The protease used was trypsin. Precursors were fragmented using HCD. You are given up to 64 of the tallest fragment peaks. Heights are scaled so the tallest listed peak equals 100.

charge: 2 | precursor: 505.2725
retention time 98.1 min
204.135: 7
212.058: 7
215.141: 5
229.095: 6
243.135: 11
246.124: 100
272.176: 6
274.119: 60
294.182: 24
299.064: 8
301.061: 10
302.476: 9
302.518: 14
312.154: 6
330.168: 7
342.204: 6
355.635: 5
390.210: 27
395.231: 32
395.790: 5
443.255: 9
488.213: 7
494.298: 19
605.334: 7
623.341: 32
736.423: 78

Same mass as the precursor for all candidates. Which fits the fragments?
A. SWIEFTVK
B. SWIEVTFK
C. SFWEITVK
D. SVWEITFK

SWIEVTFK, choice B.

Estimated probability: 99%
Peaks accounted for:
internal IE-28: 215.141
internal IE: 243.135
a2: 246.124
b2: 274.119
y2: 294.182
internal EVT-18: 312.154
internal EVT: 330.168
internal IEV: 342.204
y3: 395.231
y4: 494.298
y5-18: 605.334
y5: 623.341
y6: 736.423